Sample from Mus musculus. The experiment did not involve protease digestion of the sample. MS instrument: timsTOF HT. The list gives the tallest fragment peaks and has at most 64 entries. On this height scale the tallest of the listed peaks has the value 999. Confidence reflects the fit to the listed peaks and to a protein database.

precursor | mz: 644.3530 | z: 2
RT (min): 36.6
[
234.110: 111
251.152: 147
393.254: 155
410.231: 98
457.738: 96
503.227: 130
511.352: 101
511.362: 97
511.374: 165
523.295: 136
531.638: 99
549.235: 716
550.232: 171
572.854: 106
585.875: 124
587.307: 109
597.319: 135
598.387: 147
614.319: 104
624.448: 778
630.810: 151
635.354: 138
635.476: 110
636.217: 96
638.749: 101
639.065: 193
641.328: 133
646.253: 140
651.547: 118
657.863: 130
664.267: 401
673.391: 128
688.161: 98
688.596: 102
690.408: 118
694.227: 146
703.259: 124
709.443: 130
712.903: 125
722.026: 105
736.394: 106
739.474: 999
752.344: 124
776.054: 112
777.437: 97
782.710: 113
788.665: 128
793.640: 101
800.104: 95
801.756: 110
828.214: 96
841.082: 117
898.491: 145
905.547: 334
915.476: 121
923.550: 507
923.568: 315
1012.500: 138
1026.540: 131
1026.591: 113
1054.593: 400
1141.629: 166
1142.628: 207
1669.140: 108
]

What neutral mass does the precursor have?
Subtract 1.00728 from the m/z and multiply the result by 2: 1286.691 Da.

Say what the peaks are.
234.110 [y2] | 549.235 [y5] | 664.267 [y6] | 511.362 [b5] | 624.448 [b6] | 739.474 [b7] | 923.550 [b9] | 1054.593 [b10] | 1141.629 [b11] | 646.253 [y6-H2O] | 905.547 [b9-H2O] | 635.354 [parent-H2O(2+)] | 1142.628 [b11+i]

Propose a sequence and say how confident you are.
GVLKLLDPSMSQ
Assignment confidence: 99%

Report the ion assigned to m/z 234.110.
You are looking at y2 at m/z 234.110, which corresponds to the last 2 residues (SQ), charge 1+.

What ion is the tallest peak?
m/z 739.474 corresponds to b7, i.e. the first 7 residues (GVLKLLD), charge 1+.

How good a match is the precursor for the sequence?
By calculation the m/z is 644.3525, which means an error of +0.8 ppm.